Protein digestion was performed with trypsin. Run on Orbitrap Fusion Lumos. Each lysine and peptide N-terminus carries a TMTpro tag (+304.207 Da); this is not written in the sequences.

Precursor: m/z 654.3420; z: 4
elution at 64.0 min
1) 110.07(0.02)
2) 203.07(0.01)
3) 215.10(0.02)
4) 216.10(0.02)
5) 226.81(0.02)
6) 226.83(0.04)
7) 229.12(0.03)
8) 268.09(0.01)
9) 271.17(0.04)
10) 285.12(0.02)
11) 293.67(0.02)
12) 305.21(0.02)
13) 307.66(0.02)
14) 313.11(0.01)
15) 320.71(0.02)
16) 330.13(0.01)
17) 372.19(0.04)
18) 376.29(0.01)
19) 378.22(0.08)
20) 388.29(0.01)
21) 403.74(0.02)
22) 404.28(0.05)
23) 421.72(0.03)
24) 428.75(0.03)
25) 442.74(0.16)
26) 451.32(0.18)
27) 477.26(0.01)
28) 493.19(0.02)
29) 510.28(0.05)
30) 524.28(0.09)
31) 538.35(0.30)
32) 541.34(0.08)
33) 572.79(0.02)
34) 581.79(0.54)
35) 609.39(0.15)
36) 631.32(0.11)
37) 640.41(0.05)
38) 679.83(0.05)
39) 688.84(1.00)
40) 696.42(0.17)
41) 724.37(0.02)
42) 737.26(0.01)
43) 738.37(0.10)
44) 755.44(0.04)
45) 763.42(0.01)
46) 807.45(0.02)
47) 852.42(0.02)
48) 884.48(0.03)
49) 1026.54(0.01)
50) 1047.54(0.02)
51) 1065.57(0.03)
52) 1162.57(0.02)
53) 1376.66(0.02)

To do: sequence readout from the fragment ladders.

Taking the precursor at m/z 654.3420 with its charge of 4+, we get a neutral mass of 2613.339 Da.

With water plus a proton (19.018) as the starting point, the y ladder from the C-terminus reads:
y1 451.32: +432.30 = K(+304.21)
y2 538.35: +87.03 = S
y3 609.39: +71.04 = A
y4 696.42: +87.03 = S
y(n) 1026.54: +330.12 = an unread stretch
What is left from the last y ion to MH+: 1587.81 = an unread stretch

The b-ion series, read from the N-terminus, with a start of 1.007 (one proton):
b1 404.28: +403.27 = V with the terminal +304.21
b2 541.34: +137.06 = H
b3 640.41: +99.07 = V
b4 755.44: +115.03 = D
b5 884.48: +129.04 = E
b6 1047.54: +163.06 = Y
b7 1162.57: +115.03 = D
b9 1376.66: +214.09 = a mass that would fit D + V

The complement of y 1026.54 lies 212.15 from b 1376.66: a mass that would fit L/I + V

What the steps support is VHVDEYD[214.09][212.15][330.12]SASK; they leave the rest open.

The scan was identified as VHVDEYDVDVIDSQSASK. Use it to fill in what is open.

- VD: calculated 214.095, observed 214.09
- VI: calculated 212.152, observed 212.15
- DSQ: calculated 330.118, observed 330.12
Its calculated mass is 2613.342 Da, and the precursor gives 2613.339.

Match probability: 99%
Annotated peaks: 110.07 -> Imm-H, 203.07 -> int(DS), 215.10 -> int(VD), 216.10 -> int(SQ), 229.12 -> int(ID), 271.17 -> b_2^2, 305.21 -> intact tag, 320.71 -> b_3^2, 330.13 -> int(DVD), 376.29 -> a_1, 378.22 -> b_4^2, 403.74 -> y_5-H2O^2, 404.28 -> b_1, 442.74 -> b_5^2, 451.32 -> y_1, 493.19 -> int(YDVD), 524.28 -> b_6^2, 538.35 -> y_2, 541.34 -> b_2, 572.79 -> b_7-H2O^2, 581.79 -> b_7^2, 609.39 -> y_3, 631.32 -> b_8^2, 640.41 -> b_3, 679.83 -> b_9-H2O^2, 688.84 -> b_9^2, 696.42 -> y_4, 738.37 -> b_10^2, 755.44 -> b_4, 807.45 -> y_5-NH3, 852.42 -> b_12^2, 884.48 -> b_5, 1026.54 -> y_7, 1047.54 -> b_6, 1162.57 -> b_7, 1376.66 -> b_9